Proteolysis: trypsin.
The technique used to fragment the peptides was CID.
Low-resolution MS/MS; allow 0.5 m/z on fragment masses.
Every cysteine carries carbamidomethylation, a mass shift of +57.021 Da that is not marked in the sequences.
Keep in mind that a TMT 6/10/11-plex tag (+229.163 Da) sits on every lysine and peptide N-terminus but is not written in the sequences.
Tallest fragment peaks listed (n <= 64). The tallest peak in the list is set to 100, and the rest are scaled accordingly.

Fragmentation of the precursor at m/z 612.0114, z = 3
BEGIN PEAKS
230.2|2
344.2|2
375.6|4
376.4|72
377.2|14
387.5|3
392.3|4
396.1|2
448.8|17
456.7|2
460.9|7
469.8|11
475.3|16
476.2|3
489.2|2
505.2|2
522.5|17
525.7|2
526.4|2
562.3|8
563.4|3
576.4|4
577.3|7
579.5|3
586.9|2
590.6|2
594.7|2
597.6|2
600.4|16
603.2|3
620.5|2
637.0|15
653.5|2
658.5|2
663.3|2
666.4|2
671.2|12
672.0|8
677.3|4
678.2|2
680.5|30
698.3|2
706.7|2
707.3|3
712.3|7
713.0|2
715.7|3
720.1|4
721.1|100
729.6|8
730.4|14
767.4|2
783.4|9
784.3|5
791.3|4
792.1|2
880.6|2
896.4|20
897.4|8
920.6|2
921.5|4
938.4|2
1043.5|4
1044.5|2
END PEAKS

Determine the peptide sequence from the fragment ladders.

Charge 3+ and m/z 612.0114 put the neutral mass of the precursor at 1833.012 Da.

The y series is read from the C-terminus and starts from water plus a proton (19.018):
y1 376.4: +357.4 = K(+229.16)
y2 475.3: +98.9 = V
y3 562.3: +87.0 = S
y4 677.3: +115.0 = D
y5 791.3: +114.0 = N
Step from the final y ion to the whole peptide (MH+): 1042.7 = a gap, left open

b ladder, read from the N-terminal end, beginning with a proton (1.007):
b ion 783.4: +782.4 = a gap, left open
b ion 896.4: +113.0 = L/I
b ion 1043.5: +147.1 = F

What the steps support is [782.4]LFNDSVK; they leave the rest open. Any L could be I.

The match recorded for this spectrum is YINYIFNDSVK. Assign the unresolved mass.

Gap 782.4 -> (tmt)-YINY (782.417)
Calculated mass 1833.008 Da; observed 1833.012 Da.

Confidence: 99%
Assigned peaks: y1 = 376.4 | y2 = 475.3 | y3 = 562.3 | y4 = 677.3 | y5 = 791.3 | y5^2 = 396.1 | y6^2 = 469.8 | b4 = 783.4 | b5 = 896.4 | b5^2 = 448.8 | b6 = 1043.5 | b6^2 = 522.5 | b7^2 = 579.5 | b8^2 = 637.0 | b9^2 = 680.5 | b10^2 = 729.6 | y6-NH3 = 921.5 | y10-H2O^2 = 712.3 | b3-NH3 = 603.2 | b9-H2O^2 = 671.2 | b10-H2O^2 or y10^2 = 721.1 | y1 iso1 = 377.2 | y2 iso1 = 476.2 | y3 iso1 = 563.4 | y4 iso1 = 678.2 | b4 iso1 = 784.3 | b5 iso1 = 897.4 | b6 iso1 = 1044.5